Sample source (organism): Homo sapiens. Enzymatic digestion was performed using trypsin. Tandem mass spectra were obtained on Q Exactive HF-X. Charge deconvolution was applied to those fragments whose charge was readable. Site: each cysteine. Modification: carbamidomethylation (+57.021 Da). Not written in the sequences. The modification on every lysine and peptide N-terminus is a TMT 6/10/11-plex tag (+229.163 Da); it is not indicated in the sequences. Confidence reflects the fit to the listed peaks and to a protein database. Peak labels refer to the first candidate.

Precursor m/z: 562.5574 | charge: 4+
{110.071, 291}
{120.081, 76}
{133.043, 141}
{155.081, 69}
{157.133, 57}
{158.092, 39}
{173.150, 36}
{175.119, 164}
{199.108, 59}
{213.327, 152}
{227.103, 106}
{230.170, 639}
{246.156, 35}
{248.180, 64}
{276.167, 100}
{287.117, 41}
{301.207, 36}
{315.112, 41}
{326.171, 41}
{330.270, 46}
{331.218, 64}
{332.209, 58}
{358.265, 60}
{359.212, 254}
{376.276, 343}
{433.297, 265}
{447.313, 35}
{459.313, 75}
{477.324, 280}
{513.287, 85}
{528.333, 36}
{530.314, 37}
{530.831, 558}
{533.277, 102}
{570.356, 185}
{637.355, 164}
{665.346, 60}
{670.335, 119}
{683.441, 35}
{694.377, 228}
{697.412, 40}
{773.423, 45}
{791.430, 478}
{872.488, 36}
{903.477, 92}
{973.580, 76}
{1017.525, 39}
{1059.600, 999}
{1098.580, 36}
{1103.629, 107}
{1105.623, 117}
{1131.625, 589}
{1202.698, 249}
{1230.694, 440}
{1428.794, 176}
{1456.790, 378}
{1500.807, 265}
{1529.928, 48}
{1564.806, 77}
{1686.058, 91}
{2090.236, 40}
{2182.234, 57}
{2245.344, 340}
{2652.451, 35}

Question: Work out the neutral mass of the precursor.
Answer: 2246.200 Da, where the mass equals 4 times (m/z − 1.00728).

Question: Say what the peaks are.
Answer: 376.276 y1 | 477.324 y2 | 637.355 y3 | 694.377 y4 | 791.430 y5 | 1017.525 y7 | 359.212 b1 | 513.287 b3 | 1131.625 b6 | 1230.694 b7 | 1456.790 b9 | 358.265 y1-H2O | 459.313 y2-H2O | 773.423 y5-H2O | 1098.580 y8-H2O | 331.218 a1 | 1103.629 a6 | 1202.698 a7 | 1428.794 a9 | 315.112 internal-PGC | 326.171 internal-VPE | 872.488 internal-PGCTKV | 133.043 imm C(cam) | 230.170 cleaved tag

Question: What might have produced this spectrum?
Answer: EPGCTKVPEPGCTK
Match confidence: firm